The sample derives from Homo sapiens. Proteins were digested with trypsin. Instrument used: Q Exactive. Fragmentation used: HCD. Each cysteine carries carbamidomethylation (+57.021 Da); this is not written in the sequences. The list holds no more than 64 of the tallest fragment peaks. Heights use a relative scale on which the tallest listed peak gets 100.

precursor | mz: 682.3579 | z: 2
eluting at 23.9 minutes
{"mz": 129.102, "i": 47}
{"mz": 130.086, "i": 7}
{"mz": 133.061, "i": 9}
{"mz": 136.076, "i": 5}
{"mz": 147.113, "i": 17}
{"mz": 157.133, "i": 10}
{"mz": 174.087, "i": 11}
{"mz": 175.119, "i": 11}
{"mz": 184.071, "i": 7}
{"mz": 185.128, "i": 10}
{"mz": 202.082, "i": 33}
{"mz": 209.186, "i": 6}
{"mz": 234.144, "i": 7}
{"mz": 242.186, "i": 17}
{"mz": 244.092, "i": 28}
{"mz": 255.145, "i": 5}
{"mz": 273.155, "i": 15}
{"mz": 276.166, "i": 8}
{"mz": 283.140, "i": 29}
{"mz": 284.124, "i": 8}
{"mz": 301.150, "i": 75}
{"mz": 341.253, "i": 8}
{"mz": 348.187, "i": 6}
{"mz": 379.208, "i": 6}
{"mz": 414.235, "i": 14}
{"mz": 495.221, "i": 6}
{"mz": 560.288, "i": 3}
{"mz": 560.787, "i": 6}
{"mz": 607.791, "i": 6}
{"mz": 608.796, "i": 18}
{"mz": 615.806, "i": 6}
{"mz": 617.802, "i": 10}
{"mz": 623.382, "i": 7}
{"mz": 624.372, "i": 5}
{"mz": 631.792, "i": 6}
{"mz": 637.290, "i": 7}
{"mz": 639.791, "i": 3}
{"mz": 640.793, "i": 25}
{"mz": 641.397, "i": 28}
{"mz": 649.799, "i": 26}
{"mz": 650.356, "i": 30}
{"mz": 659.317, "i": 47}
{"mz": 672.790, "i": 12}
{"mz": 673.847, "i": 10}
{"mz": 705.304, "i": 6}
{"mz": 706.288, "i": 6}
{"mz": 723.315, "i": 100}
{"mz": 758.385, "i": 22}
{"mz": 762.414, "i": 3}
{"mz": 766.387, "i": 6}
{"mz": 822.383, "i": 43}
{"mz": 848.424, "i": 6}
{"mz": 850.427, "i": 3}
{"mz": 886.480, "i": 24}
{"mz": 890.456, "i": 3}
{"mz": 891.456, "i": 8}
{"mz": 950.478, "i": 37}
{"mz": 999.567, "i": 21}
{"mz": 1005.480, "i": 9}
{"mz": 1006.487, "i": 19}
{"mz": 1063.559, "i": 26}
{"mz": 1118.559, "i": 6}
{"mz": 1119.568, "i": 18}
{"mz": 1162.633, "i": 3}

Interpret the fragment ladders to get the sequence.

The precursor m/z of 682.3579 at charge 2+ translates to a neutral mass of 1362.701 Da.

Beginning at water plus a proton (19.018), read the y ions from the C-terminus:
y1 147.113: +128.095 = K
y2 234.144: +87.031 = S
y3 348.187: +114.043 = N
y4 495.221: +147.034 = M(+15.99)
y6 723.315: +228.094 = a gap (could be D + L/I, or E + V, or M + P, or N + N, in either order)
y7 822.383: +99.068 = V
y8 950.478: +128.095 = K
y9 1063.559: +113.081 = L/I
y10 1162.633: +99.074 = V
Difference between MH+ and the last y ion: 201.08 = a gap (could be N + S, in either order)

b-ion ladder, read starting at the N-terminus, from a single proton (1.007):
b2 202.082: +201.075 = a gap (could be N + S, in either order)
b3 301.150: +99.068 = V
b4 414.235: +113.085 = L/I
b6 641.397: +227.162 = a gap (could be K + V, in either order)

Together the steps give {201.075}VLKV{228.094}M[+15.9949]NSK, with each open stretch written as its mass. L is written for L/I.

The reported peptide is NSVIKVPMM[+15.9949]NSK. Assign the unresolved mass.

201.075 Da is NS, whose residues add up to 201.075.
228.094 Da is PM, whose residues add up to 228.093.
Total: 1362.700 Da calculated, 1362.701 Da from the precursor.

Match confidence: strong, 95%
Fragment ions:
147.113	y1
234.144	y2
348.187	y3
495.221	y4
723.315	y6
822.383	y7
950.478	y8
1063.559	y9
1162.633	y10
202.082	b2
301.150	b3
414.235	b4
641.397	b6
129.102	y1-H2O
130.086	y1-NH3
659.317	y6-CH4SO
705.304	y6-H2O
706.288	y6-NH3
758.385	y7-CH4SO
886.480	y8-CH4SO
999.567	y9-CH4SO
184.071	b2-H2O
283.140	b3-H2O
284.124	b3-NH3
623.382	b6-H2O
624.372	b6-NH3
174.087	a2
273.155	a3
650.356	precursor-CH4SO^2+
673.847	precursor-NH3^2+
242.186	int IK
341.253	int VIK